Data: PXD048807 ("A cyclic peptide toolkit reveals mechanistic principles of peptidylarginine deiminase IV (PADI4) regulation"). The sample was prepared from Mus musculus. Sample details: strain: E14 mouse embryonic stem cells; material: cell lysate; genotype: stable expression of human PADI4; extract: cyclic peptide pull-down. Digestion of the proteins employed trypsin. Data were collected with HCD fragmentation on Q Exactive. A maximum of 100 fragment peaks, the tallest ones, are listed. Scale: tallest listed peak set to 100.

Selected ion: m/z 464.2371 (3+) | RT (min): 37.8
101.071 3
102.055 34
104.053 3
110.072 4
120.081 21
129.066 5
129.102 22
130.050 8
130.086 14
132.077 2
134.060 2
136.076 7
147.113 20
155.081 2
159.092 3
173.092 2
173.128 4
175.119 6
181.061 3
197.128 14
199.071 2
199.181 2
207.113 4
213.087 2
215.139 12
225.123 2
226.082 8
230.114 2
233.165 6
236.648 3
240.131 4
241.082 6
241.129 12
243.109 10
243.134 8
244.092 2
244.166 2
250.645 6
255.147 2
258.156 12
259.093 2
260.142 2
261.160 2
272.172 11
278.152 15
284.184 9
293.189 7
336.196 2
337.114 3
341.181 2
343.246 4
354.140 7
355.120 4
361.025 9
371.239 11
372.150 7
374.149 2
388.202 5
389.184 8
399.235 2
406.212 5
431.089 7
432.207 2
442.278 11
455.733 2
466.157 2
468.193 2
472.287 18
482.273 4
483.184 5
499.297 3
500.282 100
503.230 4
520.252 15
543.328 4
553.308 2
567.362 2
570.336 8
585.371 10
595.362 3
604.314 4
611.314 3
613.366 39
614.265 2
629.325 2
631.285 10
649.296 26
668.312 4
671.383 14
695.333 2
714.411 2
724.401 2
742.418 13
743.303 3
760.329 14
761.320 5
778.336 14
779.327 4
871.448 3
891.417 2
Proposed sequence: TRLELEENQMK 99%
Molecular formula: C57H99N17O21S
Cleavages seen: 9 of 10
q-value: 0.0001
From protein: ATP-binding cassette sub-family F member 2 (Abcf2, Q99LE6)
Observed mass: 1389.689 Da
Fragment matches: 101.071 -> imm. Q | 102.055 -> imm. E | 104.053 -> imm. M | 129.102 -> y1-H2O | 130.086 -> y1-NH3 | 147.113 -> y1 | 215.139 -> int(LE-CO) | 225.123 -> int(LE-H2O) | 226.082 -> int(EN-H2O) | 241.082 -> int(EE-H2O) | 241.129 -> b2-NH3 | 243.109 -> int(NQ) | 243.134 -> int(LE) | 244.092 -> int(EN) | 250.645 -> b4^2+ | 258.156 -> b2 | 259.093 -> int(EE) | 260.142 -> y2-H2O | 278.152 -> y2 | 343.246 -> a3 | 354.140 -> int(ENQ-H2O) | 371.239 -> b3 | 372.150 -> int(ENQ) | 374.149 -> int(NQM) | 388.202 -> y3-H2O | 389.184 -> y3-NH3 | 399.235 -> int(RLE) | 406.212 -> y3 | 472.287 -> a4 | 482.273 -> b4-H2O | 500.282 -> b4 | 503.230 -> y4-NH3 | 520.252 -> y4 | 585.371 -> a5 | 595.362 -> b5-H2O | 613.366 -> b5 | 631.285 -> y5-H2O | 649.296 -> y5 | 724.401 -> b6-H2O | 760.329 -> y6-H2O | 761.320 -> y6-NH3 | 778.336 -> y6 | 871.448 -> b7 | 891.417 -> y7